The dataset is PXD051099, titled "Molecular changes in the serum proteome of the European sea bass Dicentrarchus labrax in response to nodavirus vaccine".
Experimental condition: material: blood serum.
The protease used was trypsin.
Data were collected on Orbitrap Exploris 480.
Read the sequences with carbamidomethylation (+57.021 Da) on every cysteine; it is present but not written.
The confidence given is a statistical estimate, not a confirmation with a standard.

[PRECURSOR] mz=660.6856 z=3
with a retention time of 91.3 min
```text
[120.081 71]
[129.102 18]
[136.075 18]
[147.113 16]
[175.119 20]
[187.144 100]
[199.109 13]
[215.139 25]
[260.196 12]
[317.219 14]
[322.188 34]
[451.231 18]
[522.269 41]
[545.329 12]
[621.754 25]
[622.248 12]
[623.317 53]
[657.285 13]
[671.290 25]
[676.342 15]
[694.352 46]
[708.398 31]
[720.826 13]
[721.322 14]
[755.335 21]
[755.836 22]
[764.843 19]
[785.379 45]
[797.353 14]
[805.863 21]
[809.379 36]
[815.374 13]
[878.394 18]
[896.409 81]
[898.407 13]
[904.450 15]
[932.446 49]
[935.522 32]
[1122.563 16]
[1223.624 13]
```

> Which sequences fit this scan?
#1 RVDVEEGFINIYLDGLK | 0.99

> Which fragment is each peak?
147.113 [y1] | 260.196 [y2] | 317.219 [y3] | 545.329 [y5] | 708.398 [y6] | 935.522 [y8] | 785.379 [b7] | 932.446 [b8] | 129.102 [y1-H2O] | 120.081 [b2-NH3²⁺] | 904.450 [a8] | 136.075 [Imm-Y]

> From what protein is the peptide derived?
Alpha-2-macroglobulin (LOC127362918, A0A8P4G962), residues 1436 to 1452.

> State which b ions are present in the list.
b7 and b8.